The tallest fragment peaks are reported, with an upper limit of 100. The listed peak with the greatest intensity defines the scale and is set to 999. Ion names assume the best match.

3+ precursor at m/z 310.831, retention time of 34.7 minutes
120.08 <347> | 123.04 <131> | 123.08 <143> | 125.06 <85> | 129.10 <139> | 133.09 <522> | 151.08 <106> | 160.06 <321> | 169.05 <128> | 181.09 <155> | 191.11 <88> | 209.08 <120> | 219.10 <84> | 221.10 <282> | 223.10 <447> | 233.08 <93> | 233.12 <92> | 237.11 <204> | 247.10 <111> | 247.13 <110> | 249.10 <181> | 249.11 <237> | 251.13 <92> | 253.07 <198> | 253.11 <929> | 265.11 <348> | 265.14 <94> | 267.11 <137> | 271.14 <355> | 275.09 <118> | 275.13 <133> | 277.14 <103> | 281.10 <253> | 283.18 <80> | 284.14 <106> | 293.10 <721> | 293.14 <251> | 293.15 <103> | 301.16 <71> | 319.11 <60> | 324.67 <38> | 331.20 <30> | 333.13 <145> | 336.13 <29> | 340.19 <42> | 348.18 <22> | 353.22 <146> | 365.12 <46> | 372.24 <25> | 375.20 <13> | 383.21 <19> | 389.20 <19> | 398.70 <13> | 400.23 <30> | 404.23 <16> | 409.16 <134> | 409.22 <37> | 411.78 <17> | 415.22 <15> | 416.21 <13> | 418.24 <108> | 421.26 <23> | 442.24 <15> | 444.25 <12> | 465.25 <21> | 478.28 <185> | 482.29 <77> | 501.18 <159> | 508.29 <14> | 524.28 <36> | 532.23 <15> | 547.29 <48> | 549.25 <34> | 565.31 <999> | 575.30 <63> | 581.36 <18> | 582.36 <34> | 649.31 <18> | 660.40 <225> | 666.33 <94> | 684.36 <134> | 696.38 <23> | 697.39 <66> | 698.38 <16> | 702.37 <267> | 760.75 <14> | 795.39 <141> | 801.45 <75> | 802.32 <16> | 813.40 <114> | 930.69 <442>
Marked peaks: 421.26 (y3 +RVF), 478.28 (y4 +G), 565.31 (y5 +S), 702.37 (y6 +H), 416.21 (y7++ +E), 666.33 (b6), 383.21 (b7++ +V), 404.23 (y3-NH3), 684.36 (y6-H2O), 813.40 (y7-H2O), 649.31 (b6-NH3), 324.67 (b6-H2O++), 120.08 (immonium F)
Assignment: VEHSGRVF 0.99
Mods: none
Formula: C41H63N13O12
Calculated mass: 929.4719 Da
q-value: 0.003
Order not fixed by the main ion series: none

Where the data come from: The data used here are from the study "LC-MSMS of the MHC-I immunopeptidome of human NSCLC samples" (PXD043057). Species sampled: Homo sapiens. These peptides were analyzed without prior protease digestion. Instrument used: orbitrap.